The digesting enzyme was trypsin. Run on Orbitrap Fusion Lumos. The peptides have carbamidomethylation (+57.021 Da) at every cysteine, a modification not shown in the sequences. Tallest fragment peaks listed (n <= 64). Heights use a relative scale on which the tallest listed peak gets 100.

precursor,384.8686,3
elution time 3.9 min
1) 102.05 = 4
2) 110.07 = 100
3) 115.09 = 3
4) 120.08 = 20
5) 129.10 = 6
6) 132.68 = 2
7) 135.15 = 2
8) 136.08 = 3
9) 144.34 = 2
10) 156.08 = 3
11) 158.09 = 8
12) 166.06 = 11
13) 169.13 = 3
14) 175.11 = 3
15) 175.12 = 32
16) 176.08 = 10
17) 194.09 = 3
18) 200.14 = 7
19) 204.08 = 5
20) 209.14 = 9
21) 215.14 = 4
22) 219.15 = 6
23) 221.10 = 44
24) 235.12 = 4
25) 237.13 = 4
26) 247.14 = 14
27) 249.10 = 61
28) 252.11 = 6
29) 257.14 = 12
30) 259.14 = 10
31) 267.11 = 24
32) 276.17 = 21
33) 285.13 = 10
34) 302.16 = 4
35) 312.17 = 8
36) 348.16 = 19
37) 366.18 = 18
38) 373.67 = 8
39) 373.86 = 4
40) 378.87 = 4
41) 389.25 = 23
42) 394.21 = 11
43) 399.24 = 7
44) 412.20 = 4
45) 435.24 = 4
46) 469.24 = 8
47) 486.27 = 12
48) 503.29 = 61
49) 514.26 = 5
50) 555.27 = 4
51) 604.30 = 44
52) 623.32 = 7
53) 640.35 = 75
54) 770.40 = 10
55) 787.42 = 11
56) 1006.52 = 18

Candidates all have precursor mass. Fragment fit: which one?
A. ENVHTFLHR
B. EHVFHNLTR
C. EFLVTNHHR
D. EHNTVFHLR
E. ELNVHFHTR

B, which is EHVFHNLTR. Matched b and y fragment ions: 1 for A, 9 for B, 1 for C, 2 for D and 2 for E.

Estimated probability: 99%
Assigned peaks: 102.05 a1; 110.07 imm H; 120.08 imm F; 158.09 y1-NH3; 175.12 y1; 209.14 internal HV-CO; 215.14 internal LT; 237.13 internal HV; 249.10 b2-H2O; 252.11 internal HN; 257.14 internal FH-CO; 259.14 y2-NH3; 267.11 b2; 276.17 y2; 285.13 internal FH; 312.17 y5-NH3++; 348.16 b3-H2O; 366.18 b3; 373.67 b6-H2O++; 378.87 parent-H2O+++; 389.25 y3; 394.21 y6++; 435.24 y7-NH3++; 486.27 y4-NH3; 503.29 y4; 623.32 y5-NH3; 640.35 y5; 770.40 y6-NH3; 787.42 y6; 1006.52 y8-NH3